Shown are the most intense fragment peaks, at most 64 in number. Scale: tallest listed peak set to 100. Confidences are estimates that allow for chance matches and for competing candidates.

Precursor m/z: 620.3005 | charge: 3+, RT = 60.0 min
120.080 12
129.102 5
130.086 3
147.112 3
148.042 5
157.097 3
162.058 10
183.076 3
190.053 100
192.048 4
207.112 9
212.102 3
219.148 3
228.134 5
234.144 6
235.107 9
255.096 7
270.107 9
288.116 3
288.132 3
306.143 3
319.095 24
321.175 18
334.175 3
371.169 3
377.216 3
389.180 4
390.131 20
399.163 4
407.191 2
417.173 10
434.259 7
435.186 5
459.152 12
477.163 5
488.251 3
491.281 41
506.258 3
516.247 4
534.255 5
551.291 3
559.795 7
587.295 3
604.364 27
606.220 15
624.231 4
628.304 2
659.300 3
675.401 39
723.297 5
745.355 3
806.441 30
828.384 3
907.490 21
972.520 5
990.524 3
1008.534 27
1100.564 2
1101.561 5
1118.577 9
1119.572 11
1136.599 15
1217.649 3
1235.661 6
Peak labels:
| m/z | ion |
|---|---|
| 190.053 | b1 |
| 491.281 | y5 |
| 675.401 | y7 |
| 806.441 | y8 |
| 604.364 | y6 |
| 1008.534 | y10 |
| 319.095 | b2 |
| 907.490 | y9 |
| 390.131 | b3 |
| 321.175 | y3 |
| 606.220 | b5-H2O |
| 1136.599 | y11 |
| 459.152 | b4-H2O |
| 120.080 | Imm-F |
| 1119.572 | y11-NH3 |
| 162.058 | a1 |
| 270.107 | EAS-H2O internal |
| 235.107 | SF internal |
| 207.112 | SF-CO internal |
| 1118.577 | y11-H2O |
| 255.096 | b2-CH4SO |
| 559.795 | y11-H2O^2 |
| 434.259 | y4 |
| 234.144 | y2 |
| 1235.661 | y12 |
| 723.297 | b6 |
| 129.102 | y1-H2O |
| 228.134 | VQ internal |
| 477.163 | b4 |
| 435.186 | EASF internal |
| 624.231 | b5 |
| 306.143 | ASF internal |
| 334.175 | SFV internal |
| 147.112 | y1 |
| 288.116 | EAS internal |
| 659.300 | b6-CH4SO |
| 288.132 | ASF-H2O internal |
| 130.086 | y1-NH3 |
| 990.524 | y10-H2O |
| 1217.649 | y12-H2O |
Peptide candidates:
  [Acetyl]-M[Oxidation]EASFVQTTMALGLSSK - confident, 99%
Mods: acetylation on the N-terminus and oxidation on M1
Calculated monoisotopic mass: 1857.8852 Da
Precursor error: -3.0 ppm
Matched intensity: 86%
Backbone bonds with an ion: 16 of 16
Source protein: RUN domain-containing protein 3A (RUNDC3A, Q59EK9)
Position in protein: 1-17
Residues whose order the peaks leave open: none

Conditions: Source organism: Homo sapiens. Enzymatic digestion was performed using trypsin. Acquired with HCD fragmentation.